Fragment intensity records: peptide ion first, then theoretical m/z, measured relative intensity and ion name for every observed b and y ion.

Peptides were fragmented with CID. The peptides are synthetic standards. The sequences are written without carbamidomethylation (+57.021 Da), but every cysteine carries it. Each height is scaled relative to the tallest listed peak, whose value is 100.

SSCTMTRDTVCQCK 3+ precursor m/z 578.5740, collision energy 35
(175.071 4) (b2) | (298.120 3) (y4^2) | (307.143 6) (y2) | (335.102 3) (b3) | (347.654 3) (y5^2) | (398.178 1) (y6^2)
(412.673 5) (b7^2) | (435.202 4) (y3) | (436.150 4) (b4) | (455.691 1) (y7^2) | (470.187 3) (b8^2) | (520.710 69) (b9^2)
(533.742 11) (y8^2) | (567.190 41) (b5) | (570.245 23) (b10^2) | (584.266 3) (y9^2) | (595.233 30) (y4) | (650.260 31) (b11^2)
(668.238 1) (b6) | (694.301 11) (y5) | (700.310 73) (y11^2) | (714.289 2) (b12^2) | (780.325 100) (y12^2) | (794.305 4) (b13^2)
(795.349 4) (y6) | (823.841 3) (y13^2) | (824.339 4) (b7) | (910.376 4) (y7) | (939.366 2) (b8) | (1040.414 2) (b9)
(1139.482 1) (b10)

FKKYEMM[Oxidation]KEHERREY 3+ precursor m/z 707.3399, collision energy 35
(276.171 8) (b2) | (312.167 5) (y4^2) | (404.266 2) (b3) | (445.217 6) (y6^2) | (567.329 2) (b4) | (616.296 14) (b9^2)
(623.326 3) (y4) | (647.304 6) (y9^2) | (696.372 3) (b5) | (712.824 2) (y10^2) | (777.345 13) (y11^2) | (827.397 30) (b12^2)
(827.412 8) (b6) | (858.877 57) (y12^2) | (889.427 1) (y6) | (922.925 100) (y13^2)

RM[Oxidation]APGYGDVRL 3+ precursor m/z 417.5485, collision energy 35
(132.102 7) (y1) | (236.620 2) (b4^2) | (265.131 5) (b5^2) | (280.164 32) (y5^2) | (288.203 6) (y2) | (304.144 7) (b2)
(346.663 55) (b6^2) | (361.695 27) (y6^2) | (375.181 56) (b3) | (387.271 18) (y3) | (390.206 6) (y7^2) | (432.687 12) (b8^2)
(438.732 9) (y8^2) | (474.251 3) (y9^2) | (482.221 7) (b9^2) | (502.298 23) (y4) | (529.255 32) (b5) | (559.320 100) (y5)
(560.272 34) (b10^2) | (692.318 20) (b6) | (722.383 3) (y6) | (779.405 2) (y7)

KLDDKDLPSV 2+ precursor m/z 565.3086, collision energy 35
(205.118 7) (y2) | (242.186 5) (b2) | (302.171 74) (y3) | (357.213 18) (b3) | (358.185 2) (b6^2) | (415.255 24) (y4)
(463.253 32) (b8^2) | (472.240 20) (b4) | (506.769 56) (b9^2) | (600.335 11) (b5) | (658.377 18) (y6) | (715.362 20) (b6)
(773.404 23) (y7) | (828.446 100) (b7) | (888.431 46) (y8) | (925.499 3) (b8) | (1001.515 46) (y9) | (1012.531 1) (b9)

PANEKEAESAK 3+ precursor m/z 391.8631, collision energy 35
(147.113 9) (y1) | (169.097 12) (b2) | (218.150 6) (y2) | (253.134 14) (y5^2) | (270.642 8) (b5^2) | (283.140 9) (b3)
(305.182 31) (y3) | (317.656 3) (y6^2) | (335.164 22) (b6^2) | (370.682 22) (b7^2) | (381.703 11) (y7^2) | (412.183 22) (b4)
(434.225 16) (y4) | (435.204 12) (b8^2) | (446.225 5) (y8^2) | (478.720 11) (b9^2) | (503.246 77) (y9^2) | (505.262 44) (y5)
(514.238 8) (b10^2) | (538.765 100) (y10^2) | (540.278 25) (b5) | (634.304 31) (y6)

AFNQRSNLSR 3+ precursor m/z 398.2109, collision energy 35
(219.113 13) (b2) | (262.151 3) (y2) | (366.709 4) (y6^2) | (375.235 9) (y3) | (430.738 12) (y7^2) | (487.760 100) (y8^2)
(561.294 6) (y9^2)

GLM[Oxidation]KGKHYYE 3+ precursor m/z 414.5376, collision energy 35
(148.060 25) (y1) | (171.113 12) (b2) | (311.124 12) (y2) | (318.148 6) (b3) | (370.174 3) (y5^2) | (384.713 9) (b7^2)
(462.732 31) (y7^2) | (466.245 26) (b8^2) | (474.187 5) (y3) | (536.250 74) (y8^2) | (547.776 100) (b9^2) | (592.792 2) (y9^2)
(611.246 2) (y4) | (924.457 3) (y7)

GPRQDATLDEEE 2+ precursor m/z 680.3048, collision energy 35
(277.103 10) (y2) | (311.183 2) (b3) | (313.156 1) (b6^2) | (406.146 7) (y3) | (439.241 3) (b4) | (477.736 12) (b9^2)
(521.173 22) (y4) | (542.257 18) (b10^2) | (554.268 11) (b5) | (603.268 1) (y10^2) | (606.778 100) (b11^2) | (625.305 29) (b6)
(634.257 19) (y5) | (651.794 8) (y11^2) | (726.353 25) (b7) | (735.304 16) (y6) | (806.341 6) (y7) | (839.437 61) (b8)
(921.368 1) (y8) | (954.464 38) (b9) | (1049.427 3) (y9) | (1083.506 40) (b10) | (1212.549 6) (b11)

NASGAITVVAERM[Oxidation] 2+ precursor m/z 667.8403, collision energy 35
(273.119 2) (b3) | (322.154 14) (y2) | (330.141 3) (b4) | (401.178 11) (b5) | (411.213 3) (y7^2) | (451.197 39) (y3)
(467.755 3) (y8^2) | (503.273 5) (y9^2) | (514.262 30) (b6) | (522.234 66) (y4) | (531.784 3) (y10^2) | (575.300 47) (y11^2)
(585.317 20) (b12^2) | (610.819 23) (y12^2) | (615.310 20) (b7) | (621.302 100) (y5) | (714.378 19) (b8) | (720.371 28) (y6)
(813.446 22) (b9) | (821.419 77) (y7) | (884.484 16) (b10) | (934.503 30) (y8) | (1005.540 5) (y9) | (1013.526 9) (b11)
(1062.561 17) (y10) | (1149.593 19) (y11) | (1169.627 27) (b12)